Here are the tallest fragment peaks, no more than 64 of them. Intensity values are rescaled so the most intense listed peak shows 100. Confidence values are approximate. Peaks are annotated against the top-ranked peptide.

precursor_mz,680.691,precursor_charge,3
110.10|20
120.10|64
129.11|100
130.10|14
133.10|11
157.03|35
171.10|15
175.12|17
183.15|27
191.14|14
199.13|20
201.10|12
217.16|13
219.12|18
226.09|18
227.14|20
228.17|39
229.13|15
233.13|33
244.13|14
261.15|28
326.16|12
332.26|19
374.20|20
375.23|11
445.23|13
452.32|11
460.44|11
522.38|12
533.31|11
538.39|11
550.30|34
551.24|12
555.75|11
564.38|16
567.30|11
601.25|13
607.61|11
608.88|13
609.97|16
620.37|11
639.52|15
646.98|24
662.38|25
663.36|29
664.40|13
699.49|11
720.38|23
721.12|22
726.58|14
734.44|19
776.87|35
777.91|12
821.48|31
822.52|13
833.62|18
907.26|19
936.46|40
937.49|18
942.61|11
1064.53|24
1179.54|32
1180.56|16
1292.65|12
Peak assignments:
  129.11 a2
  120.10 F immonium
  936.46 y8
  228.17 b3
  776.87 y13 2+
  157.03 b2
  550.30 y4
  1179.54 y10
  821.48 y7
  663.36 y5
  1064.53 y9
  646.98 y11 2+
  720.38 y12 2+
  734.44 y6
  907.26 y15 2+
  332.26 y5 2+
  833.62 y14 2+
  937.49 y8 isotope
  175.12 y1
  1180.56 y10 isotope
  822.52 y7 isotope
  664.40 y5 isotope
  551.24 y4 isotope
  1292.65 y11
  942.61 y16 2+
Leading candidate: GVAFILFLDKDSALNC(cam)TR - very strong, 99%
Modifications: carbamidomethylation on C16
Formula: C91H146N24O27S
Intensity explained: 54%
Bonds covered: 14 of 17
Source protein: Zinc finger CCHC-type and RNA-binding motif-containing protein 1 (Zcrb1, Q9CZ96)
Protein positions: 52-69
Organism: Mus musculus
Residues whose order the peaks leave open: G1-V2, N15-T17

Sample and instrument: The origin of the sample is Mus musculus. For digestion, trypsin was used. The fragment scans are low resolution (about ±0.5 m/z).